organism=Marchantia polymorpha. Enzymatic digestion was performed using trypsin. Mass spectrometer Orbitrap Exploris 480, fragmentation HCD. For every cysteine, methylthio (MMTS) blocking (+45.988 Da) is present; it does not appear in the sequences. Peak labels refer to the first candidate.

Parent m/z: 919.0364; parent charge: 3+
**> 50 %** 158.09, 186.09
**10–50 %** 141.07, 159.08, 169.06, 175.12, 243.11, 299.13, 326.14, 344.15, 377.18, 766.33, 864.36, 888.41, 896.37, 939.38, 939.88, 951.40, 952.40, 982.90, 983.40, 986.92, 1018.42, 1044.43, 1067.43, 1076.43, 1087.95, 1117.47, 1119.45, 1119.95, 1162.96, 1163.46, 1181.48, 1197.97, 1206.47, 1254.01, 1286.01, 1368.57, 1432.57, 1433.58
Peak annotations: y(1)+ +R (175.12), y(3)+ +SD (377.18), y(8)+ (952.40), y(9)+ +D (1067.43), y(10)+ +N (1181.48), y(13)+ +GGH (1432.57), y(18)++ (939.38), y(19)++ +S (982.90), y(20)++ +A (1018.42), y(22)++ +SD (1119.45), y(23)++ +S (1162.96), y(24)++ +S (1206.47), b(2)+ +NA (186.09), b(3)+ +G (243.11), b(4)+ +T (344.15), y(8)-CH4SO+ (888.41), y(10)-CH4SO+ (1117.47), y(10)-H2O+ (1163.46), y(13)-CH4SO+ (1368.57), b(2)-NH3+ (169.06), b(4)-H2O+ (326.14), a(2)+ (158.09), internal GT-H2O (141.07), internal GT (159.08), y(18)++ isotope (939.88), y(19)++ isotope (983.40), y(22)++ isotope (1119.95), y(13)+ isotope (1433.58)
Peptide matches:
1) NAGTSSSDASSSGDVGGHNDGEELM[Oxidation]SDR: 0.99
Formula: C103H163N35O52S
Mass error: -1.2 ppm
Matched intensity: 79%
Protein: Remorin C-terminal domain-containing protein (AXG93_4332s1040, A0A176W2E2)
Organism: Marchantia polymorpha
Precursor neutral mass: 2754.087 Da
Specificity: one end was not made by the enzyme